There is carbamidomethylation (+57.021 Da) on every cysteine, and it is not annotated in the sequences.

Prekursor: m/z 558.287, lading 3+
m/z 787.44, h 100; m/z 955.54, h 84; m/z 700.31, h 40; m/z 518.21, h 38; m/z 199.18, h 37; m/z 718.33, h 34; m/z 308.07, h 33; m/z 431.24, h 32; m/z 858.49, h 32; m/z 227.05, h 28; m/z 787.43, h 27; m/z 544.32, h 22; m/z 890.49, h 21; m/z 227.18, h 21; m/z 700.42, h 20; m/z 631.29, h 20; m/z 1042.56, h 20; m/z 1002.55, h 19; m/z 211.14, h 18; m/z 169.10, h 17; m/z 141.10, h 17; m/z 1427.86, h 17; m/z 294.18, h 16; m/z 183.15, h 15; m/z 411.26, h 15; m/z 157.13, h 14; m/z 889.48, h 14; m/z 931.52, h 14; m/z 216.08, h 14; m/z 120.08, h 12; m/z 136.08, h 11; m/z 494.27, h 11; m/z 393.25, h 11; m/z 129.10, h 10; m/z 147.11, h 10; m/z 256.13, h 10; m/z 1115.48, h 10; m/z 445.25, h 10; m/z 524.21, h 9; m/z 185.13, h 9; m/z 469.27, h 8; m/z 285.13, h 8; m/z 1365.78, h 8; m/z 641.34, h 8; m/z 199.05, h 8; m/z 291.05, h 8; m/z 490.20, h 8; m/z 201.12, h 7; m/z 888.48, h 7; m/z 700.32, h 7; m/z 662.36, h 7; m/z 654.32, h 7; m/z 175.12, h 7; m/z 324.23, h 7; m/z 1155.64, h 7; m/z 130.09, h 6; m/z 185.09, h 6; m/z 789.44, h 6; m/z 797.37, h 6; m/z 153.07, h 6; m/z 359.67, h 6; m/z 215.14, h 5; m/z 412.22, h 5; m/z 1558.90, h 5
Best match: CM[Oxidation]PLLSPASGVIHFK
Match confidence: 0.50
Lower-ranked matches: CM[Oxidation]PLISPASGVIHFK - 0.50
Mass alone cannot separate the I and L versions.
Precursor neutral mass: 1671.839 Da
Peak assignments under the best match: imm(F) = 120.08, y1-18 = 129.10, y1-17 = 130.09, int PA-28 = 141.10, y1 = 147.11, int PA = 169.10, int PL-28 = 183.15, int SP = 185.09, int LL-28 = 199.18, int LS = 201.12, int PL = 211.14, int LL = 227.18, int SPA = 256.13, int HF = 285.13, y2 = 294.18, b2 = 308.07, int PLL = 324.23, int PLLS = 411.26, int PASGV = 412.22, y3 = 431.24, y9-18^2 = 469.27, b4 = 518.21, y4 = 544.32, b5 = 631.29, b6-64 = 654.32, b6-18 = 700.32, y6 = 700.42, b6 = 718.33, y7 = 787.44, b7-18 = 797.37, y8 = 858.49, y9 = 955.54, y10 = 1042.56, y11 = 1155.64, y13 = 1365.78

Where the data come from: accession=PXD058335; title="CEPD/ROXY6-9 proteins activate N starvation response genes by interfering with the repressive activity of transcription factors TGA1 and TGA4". The sample was sourced from Arabidopsis thaliana. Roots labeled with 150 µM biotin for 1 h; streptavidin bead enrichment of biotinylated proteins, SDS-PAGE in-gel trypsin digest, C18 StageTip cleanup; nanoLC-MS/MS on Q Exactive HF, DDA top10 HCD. The sample: strain: Col-0; material: root; treatment: biotin 150 µM, 1 h; extract: streptavidin pull-down of biotinylated proteins. The digest was prepared with trypsin. Data were collected on Q Exactive HF. Where isotope peaks gave a fragment's charge, it was converted to its singly charged m/z.